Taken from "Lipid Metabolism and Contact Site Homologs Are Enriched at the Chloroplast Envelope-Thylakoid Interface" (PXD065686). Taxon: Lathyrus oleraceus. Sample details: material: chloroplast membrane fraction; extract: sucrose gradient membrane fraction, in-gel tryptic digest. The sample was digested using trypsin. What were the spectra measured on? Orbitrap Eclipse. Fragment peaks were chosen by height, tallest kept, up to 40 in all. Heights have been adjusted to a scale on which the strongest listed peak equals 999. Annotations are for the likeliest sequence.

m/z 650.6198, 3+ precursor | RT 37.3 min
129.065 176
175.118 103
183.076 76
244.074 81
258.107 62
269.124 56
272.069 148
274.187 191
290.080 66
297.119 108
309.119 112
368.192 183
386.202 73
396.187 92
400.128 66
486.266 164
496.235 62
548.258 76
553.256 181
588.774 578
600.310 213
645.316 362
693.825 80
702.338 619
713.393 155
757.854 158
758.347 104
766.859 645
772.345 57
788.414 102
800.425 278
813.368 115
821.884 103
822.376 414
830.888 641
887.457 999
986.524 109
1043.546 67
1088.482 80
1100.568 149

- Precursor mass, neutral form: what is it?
  The calculation (m/z − 1.00728) × 3 returns 1948.838 Da.

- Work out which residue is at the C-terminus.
  R (arginine).

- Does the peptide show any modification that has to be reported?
  Yes, this peptide carries carbamidomethylation on C2 and carbamidomethylation on C9.

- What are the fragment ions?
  {"y1": 175.118, "y7 2+": 496.235, "y8 2+": 553.256, "y9 2+": 588.774, "y10 2+": 645.316, "y11 2+": 702.338, "y12 2+": 766.859, "y13 2+": 830.888, "b2": 290.080, "y8-NH3": 1088.482, "y11-NH3 2+": 693.825, "y12-H2O 2+": 757.854, "y12-NH3 2+": 758.347, "y13-H2O 2+": 821.884, "y13-NH3 2+": 822.376, "b2-H2O": 272.069, "b3-H2O": 400.128, "QE internal": 258.107}

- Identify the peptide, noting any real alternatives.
  EC(cam)QENLANC(cam)EEELRR
Confidence: very high

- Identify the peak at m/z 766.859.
  The signal at m/z 766.859 is annotated y12 2+: the last 12 residues (ENLANCEEELRR), charge 2+.